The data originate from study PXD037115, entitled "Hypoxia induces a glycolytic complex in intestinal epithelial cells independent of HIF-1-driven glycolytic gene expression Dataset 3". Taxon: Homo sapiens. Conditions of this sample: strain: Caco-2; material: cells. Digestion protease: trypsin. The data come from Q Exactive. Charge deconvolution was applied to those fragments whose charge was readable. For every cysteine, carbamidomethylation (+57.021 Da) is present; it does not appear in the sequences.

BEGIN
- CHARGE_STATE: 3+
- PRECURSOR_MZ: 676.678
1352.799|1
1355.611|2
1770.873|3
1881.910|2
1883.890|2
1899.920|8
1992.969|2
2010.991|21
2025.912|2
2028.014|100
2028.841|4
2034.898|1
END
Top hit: no reliable match
Neutral mass: 2027.012 Da